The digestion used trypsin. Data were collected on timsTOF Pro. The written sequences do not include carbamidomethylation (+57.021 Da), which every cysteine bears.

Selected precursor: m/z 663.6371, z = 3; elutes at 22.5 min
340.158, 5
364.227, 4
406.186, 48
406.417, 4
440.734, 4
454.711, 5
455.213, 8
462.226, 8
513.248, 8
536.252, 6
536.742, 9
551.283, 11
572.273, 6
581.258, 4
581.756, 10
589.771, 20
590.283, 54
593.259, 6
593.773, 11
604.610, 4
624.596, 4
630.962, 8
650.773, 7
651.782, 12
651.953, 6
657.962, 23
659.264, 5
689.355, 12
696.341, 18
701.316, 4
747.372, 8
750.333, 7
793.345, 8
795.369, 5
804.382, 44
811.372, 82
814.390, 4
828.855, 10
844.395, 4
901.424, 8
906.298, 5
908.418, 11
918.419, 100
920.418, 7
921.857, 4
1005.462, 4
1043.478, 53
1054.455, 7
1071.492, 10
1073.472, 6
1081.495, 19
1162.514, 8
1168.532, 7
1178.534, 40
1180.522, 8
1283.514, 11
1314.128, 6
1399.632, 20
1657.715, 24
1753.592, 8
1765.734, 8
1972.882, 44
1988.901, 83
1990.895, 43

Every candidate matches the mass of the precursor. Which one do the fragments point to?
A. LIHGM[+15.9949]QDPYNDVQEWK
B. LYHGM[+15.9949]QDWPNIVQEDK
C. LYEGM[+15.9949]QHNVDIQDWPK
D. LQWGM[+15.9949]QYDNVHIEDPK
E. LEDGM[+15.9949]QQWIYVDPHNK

LIHGM[+15.9949]QDPYNDVQEWK, candidate A. Matching the b and y ions to the spectrum gives 18 for A, 0 for B, 1 for C, 0 for D and 0 for E.

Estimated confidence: almost certain
Fragment annotation:
  918.419 y(7)
  1988.901 precursor
  811.372 b(7)
  590.283 y(4)
  406.186 b(7)++
  804.382 y(6)
  1178.534 y(9)
  657.962 precursor-NH3+++
  1399.632 b(12)
  589.771 y(9)++
  1081.495 y(8)
  696.341 b(6)
  689.355 y(5)
  908.418 b(8)
  1283.514 b(11)-NH3
  828.855 b(14)++
  1071.492 b(9)
  462.226 y(3)
  747.372 b(7)-CH4SO
  793.345 b(7)-H2O
  650.773 b(11)++
  1054.455 b(9)-NH3
  536.252 b(9)++
  572.273 y(4)-H2O
  593.259 b(10)++
  454.711 b(8)++
  340.158 b(6)-NH3++
  364.227 b(3)
  581.258 y(9)-NH3++